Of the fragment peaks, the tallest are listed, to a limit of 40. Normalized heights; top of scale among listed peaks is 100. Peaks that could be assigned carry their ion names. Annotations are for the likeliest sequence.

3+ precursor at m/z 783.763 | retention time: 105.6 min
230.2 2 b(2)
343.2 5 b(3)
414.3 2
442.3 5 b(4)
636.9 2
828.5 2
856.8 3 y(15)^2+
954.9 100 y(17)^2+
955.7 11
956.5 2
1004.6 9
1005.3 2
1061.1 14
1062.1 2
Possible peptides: {"TQLVPVGPATLQLPFPSHYQR": "90%"}
Mods: none
Monoisotopic mass: 2348.2641 Da
Matched intensity: 72%
Backbone bonds with an ion: 4 of 20
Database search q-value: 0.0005
Protein: Zona pellucida glycoprotein 1 (ZP1, A0A8V0Z7G6)
Residues: 898-918
Order not shown by the fragments: T1-Q2, P5-V6, G7-R21

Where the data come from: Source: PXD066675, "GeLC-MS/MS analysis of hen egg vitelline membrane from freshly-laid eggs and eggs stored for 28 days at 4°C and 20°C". Biological source: Gallus gallus. Experimental condition: strain: Lohmann Tradition laying hens; material: egg vitelline membrane; time: 28 days storage; treatment: storage at 4 °C. Peptides were produced with trypsin as the protease. MS/MS acquired on LTQ Orbitrap Velos. Fragment tolerance: 0.5 m/z.